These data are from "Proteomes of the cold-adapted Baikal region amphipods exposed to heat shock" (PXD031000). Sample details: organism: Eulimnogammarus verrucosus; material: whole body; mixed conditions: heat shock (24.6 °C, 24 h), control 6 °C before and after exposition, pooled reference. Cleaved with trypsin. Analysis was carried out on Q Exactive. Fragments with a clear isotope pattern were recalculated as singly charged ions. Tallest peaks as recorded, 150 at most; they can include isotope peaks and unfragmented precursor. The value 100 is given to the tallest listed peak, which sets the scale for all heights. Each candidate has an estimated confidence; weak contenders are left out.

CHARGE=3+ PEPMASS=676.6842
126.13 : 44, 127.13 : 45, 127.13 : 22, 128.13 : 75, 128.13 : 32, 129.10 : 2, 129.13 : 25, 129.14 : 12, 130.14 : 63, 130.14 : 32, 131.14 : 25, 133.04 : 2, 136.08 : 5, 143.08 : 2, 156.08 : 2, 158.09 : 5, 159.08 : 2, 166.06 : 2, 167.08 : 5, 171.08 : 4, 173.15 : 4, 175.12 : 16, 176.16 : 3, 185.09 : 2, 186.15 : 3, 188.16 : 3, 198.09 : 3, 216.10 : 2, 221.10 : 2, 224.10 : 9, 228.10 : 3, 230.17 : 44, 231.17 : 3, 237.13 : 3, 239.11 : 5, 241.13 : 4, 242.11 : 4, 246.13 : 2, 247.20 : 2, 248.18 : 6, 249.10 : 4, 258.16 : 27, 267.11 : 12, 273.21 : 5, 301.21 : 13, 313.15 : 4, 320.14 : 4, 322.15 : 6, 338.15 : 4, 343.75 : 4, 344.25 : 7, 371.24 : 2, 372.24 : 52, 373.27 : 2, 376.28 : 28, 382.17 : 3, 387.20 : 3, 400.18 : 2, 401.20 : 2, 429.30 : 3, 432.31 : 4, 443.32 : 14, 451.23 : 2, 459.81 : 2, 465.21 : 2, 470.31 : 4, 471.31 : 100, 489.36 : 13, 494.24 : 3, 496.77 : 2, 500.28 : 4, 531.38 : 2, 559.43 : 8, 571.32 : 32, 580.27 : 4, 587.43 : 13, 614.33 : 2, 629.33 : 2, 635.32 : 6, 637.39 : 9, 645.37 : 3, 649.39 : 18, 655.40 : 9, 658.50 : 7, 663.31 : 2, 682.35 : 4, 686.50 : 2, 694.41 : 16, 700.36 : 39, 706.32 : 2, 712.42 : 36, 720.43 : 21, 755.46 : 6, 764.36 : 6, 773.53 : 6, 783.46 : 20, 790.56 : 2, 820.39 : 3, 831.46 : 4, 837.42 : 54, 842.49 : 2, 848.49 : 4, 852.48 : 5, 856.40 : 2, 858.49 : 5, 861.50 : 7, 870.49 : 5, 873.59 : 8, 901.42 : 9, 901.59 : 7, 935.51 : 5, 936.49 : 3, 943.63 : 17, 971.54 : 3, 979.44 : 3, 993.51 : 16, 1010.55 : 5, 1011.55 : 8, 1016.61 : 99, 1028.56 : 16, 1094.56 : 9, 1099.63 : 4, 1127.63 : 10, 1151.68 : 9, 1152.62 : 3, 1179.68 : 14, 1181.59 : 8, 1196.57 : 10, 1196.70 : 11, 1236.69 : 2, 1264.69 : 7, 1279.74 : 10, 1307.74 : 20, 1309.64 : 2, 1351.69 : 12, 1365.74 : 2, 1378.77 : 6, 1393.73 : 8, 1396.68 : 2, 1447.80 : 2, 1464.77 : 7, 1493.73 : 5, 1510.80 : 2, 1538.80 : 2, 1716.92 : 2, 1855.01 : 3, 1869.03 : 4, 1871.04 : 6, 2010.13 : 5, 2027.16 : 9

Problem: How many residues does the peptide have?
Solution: 18 residues in total.

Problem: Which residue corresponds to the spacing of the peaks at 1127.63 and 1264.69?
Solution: That is a gap of 137.06, so it matches histidine (H) (residue mass 137.06).

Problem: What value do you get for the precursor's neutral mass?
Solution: By the relation M = (m/z − 1.00728) × 3, M is 2027.031 Da.

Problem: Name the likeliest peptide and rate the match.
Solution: {"(tmt)-AAVPSGASTGVHEALEM(ox)R": "99%"}

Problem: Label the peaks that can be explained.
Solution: 126.13 [reporter], 127.13 [reporter], 127.13 [reporter], 128.13 [reporter], 128.13 [reporter], 129.13 [reporter], 129.14 [reporter], 130.14 [reporter], 130.14 [reporter], 131.14 [reporter], 158.09 [y1-NH3], 175.12 [y1], 198.09 [int(SGA-H2O)], 216.10 [int(SGA)], 224.10 [int(PSG-H2O)], 230.17 [intact tag], 231.17 [intact tag 13C], 242.11 [int(PSG)], 258.16 [y2-CH4SO], 273.21 [a1], 301.21 [b1], 313.15 [int(PSGA)], 320.14 [int(HEA-H2O)], 322.15 [y2], 338.15 [int(HEA)], 344.25 [a2], 372.24 [b2], 387.20 [y3-CH4SO], 400.18 [int(PSGAS)], 443.32 [a3], 451.23 [int(HEAL)], 471.31 [b3], 500.28 [y4-CH4SO], 571.32 [y5-CH4SO], 635.32 [y5], 637.39 [b5-H2O], 655.40 [b5], 694.41 [b6-H2O], 700.36 [y6-CH4SO], 712.42 [b6], 755.46 [a7], 764.36 [y6], 783.46 [b7], 820.39 [y16-NH3++], 837.42 [y7-CH4SO], 842.49 [a8], 852.48 [b8-H2O], 870.49 [b8], 901.42 [y7], 936.49 [y8-CH4SO], 971.54 [b9], 993.51 [y9-CH4SO], 1010.55 [b10-H2O], 1028.56 [b10], 1094.56 [y10-CH4SO], 1099.63 [a11], 1127.63 [b11], 1181.59 [y11-CH4SO], 1236.69 [a12], 1264.69 [b12], 1309.64 [y13-CH4SO], 1365.74 [a13], 1393.73 [b13], 1396.68 [y14-CH4SO], 1464.77 [b14], 1493.73 [y15-CH4SO]

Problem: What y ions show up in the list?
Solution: y1, y2, y5, y6 and y7.

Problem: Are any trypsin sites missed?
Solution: None.